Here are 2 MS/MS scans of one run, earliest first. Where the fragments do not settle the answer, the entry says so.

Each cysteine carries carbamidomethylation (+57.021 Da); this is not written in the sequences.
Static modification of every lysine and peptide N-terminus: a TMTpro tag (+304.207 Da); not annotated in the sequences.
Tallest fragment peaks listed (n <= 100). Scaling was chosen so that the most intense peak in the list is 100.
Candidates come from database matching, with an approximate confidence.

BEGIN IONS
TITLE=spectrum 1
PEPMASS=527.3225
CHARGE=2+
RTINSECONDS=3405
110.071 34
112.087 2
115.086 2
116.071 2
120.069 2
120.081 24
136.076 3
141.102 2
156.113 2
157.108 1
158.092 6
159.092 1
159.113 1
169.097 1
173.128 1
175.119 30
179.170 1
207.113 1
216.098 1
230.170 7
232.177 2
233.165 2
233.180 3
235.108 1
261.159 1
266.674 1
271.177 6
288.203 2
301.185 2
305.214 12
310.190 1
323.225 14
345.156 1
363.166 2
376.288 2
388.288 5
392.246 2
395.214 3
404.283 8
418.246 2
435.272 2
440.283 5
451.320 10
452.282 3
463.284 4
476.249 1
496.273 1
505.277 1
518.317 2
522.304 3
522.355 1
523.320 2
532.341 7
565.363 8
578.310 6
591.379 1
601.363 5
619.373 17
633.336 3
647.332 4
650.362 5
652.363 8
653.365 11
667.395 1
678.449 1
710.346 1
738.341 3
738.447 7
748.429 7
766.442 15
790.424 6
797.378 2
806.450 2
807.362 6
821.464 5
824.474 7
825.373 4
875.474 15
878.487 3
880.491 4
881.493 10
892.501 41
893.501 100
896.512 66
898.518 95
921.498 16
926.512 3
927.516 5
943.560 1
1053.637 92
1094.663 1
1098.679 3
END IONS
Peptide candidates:
* GLGSFLR [very weak, 35%]
Fragment matches: immonium R-NH3 at 112.09; immonium F at 120.08; y1-H2O at 157.11; y1-NH3 at 158.09; y1 at 175.12; y2-NH3 at 271.18; y2 at 288.20; cleaved tag at 305.21; y3-NH3 at 418.25; y3 at 435.27; y4-NH3 at 505.28; prec-H2O²⁺ at 518.32; y4 at 522.30; b3 at 532.34; a4 at 591.38; b4-H2O at 601.36; b4 at 619.37; a5 at 738.45; b5-H2O at 748.43; b5 at 766.44; prec at 1053.64

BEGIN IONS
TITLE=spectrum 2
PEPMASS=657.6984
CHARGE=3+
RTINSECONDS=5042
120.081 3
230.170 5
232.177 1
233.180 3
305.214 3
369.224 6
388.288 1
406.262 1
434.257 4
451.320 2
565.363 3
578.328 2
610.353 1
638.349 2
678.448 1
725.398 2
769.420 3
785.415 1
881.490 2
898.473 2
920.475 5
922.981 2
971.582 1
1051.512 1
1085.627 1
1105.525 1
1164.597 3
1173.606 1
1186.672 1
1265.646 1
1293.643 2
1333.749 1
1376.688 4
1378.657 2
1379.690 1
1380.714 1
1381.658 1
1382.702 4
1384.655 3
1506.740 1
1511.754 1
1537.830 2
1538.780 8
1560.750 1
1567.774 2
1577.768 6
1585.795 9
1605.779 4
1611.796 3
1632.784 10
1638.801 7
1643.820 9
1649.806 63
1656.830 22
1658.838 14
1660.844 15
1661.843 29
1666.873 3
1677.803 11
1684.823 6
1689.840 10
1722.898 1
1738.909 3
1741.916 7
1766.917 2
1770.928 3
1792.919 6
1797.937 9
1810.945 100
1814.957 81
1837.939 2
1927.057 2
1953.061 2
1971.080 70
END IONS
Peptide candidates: no confident match

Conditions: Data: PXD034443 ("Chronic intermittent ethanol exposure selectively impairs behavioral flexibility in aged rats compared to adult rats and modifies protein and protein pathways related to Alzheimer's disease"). Sample from Rattus norvegicus. The sample: material: hippocampus; time: young adult (8 weeks old at start); tmt mix: ethanol gavage and water gavage rats; fraction: 14. Proteins were subjected to digestion with trypsin. For these measurements the instrument was Q Exactive HF.